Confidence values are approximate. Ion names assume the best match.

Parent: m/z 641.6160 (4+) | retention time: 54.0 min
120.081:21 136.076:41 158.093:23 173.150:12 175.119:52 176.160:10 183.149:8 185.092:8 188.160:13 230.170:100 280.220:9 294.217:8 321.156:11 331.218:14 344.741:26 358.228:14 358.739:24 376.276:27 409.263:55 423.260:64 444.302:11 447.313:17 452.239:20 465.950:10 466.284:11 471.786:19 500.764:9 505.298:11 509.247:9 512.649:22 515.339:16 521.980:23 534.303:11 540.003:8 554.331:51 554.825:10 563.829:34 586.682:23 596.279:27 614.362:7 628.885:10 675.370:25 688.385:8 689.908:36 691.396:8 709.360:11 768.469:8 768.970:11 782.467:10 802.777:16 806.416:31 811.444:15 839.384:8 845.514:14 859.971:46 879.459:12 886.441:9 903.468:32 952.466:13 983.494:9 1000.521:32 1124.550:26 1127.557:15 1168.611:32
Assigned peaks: {"y1 +R": 175.119, "y5": 509.247, "y6 +S": 596.279, "y7 +I": 709.360, "y8 +P": 806.416, "y9 +P": 903.468, "y9(2+)": 452.239, "y10 +P": 1000.521, "y10(2+)": 500.764, "y12 +PA": 1168.611, "y16(2+)": 811.444, "y17(2+) +P": 859.971, "b1(2+) +[TMT6plex]-K[TMT6plex]": 294.217, "b2(2+) +E": 358.739, "b3 +E": 845.514, "b3(2+)": 423.260, "b4(2+) +P": 471.786, "b6(2+) +PS": 563.829, "b8(3+) +LR": 465.950, "b10(2+) +PA": 782.467, "b10(3+)": 521.980, "b11(3+) +P": 554.331, "b12(3+) +P": 586.682, "y1-17": 158.093, "y2-17": 321.156, "y9-17": 886.441, "y10-17": 983.494, "b6-18(2+)": 554.825, "b8-17(2+)": 689.908, "int. PS": 185.092, "imm Y": 136.076, "whole tag": 230.170, "b8(3+) iso1": 466.284}
Suggested sequence: [TMT6plex]-K[TMT6plex]EEPPSLRPAPPPISGGGYR
Probability correct: 0.99
Modifications: a TMT 6/10/11-plex tag on the N-terminus and a TMT 6/10/11-plex tag on K1; Theoretical neutral mass: 2562.4324 Da; Error: +1.0 ppm; Share of listed intensity explained: 64%; Source protein: Fibrinogen beta chain (Fgb, Q8K0E8); Species: Mus musculus; Stretches of unproven order: P5-S6, L7-R8, P9-A10, G16-Y19

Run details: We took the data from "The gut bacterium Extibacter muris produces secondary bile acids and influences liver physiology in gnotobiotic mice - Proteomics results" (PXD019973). Source organism: Mus musculus. Liver lysed in urea/CHAPS buffer, desalted, TMT-10-plex labelled; nano-UPLC (C18, 150 min gradient) on Q Exactive HF; search against mouse UniProt in ProteomeDiscoverer 2.2. The sample: material: liver. Cleavage enzyme: trypsin. MS instrument: Q Exactive HF.